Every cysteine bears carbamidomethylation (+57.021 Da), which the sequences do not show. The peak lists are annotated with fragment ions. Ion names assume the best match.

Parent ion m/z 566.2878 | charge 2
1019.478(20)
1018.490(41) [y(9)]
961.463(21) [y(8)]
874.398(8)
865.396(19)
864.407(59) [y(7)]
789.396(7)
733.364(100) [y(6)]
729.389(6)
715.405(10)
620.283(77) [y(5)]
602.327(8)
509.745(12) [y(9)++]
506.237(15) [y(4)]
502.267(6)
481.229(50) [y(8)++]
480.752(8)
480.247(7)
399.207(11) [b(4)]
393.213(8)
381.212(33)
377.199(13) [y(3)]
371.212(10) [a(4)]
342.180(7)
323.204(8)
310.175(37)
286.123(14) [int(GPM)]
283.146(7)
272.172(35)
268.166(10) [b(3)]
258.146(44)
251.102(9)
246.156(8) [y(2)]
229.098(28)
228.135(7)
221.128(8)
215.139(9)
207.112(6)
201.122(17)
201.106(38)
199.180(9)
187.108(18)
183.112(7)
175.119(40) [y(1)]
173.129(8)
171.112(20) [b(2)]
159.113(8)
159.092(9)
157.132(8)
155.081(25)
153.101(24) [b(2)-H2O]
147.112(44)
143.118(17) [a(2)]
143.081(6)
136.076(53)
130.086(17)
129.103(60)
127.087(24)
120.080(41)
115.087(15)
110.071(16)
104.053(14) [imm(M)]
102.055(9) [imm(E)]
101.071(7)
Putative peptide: IGPMLNEMAR (secure)
Mods: none; Precursor mass error: +3.0 ppm; Backbone bonds with an ion: 9 of 9; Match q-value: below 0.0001; Order not shown by the fragments: none

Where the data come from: The sample analysed here came from Arabidopsis thaliana. Sample details: strain: Col-0; material: seedling nuclei; time: 15-day-old seedlings; medium: MS medium with 1% sucrose; extract: nuclear protein extract. Protein cleavage by trypsin. What were the spectra measured on? Q Exactive Plus.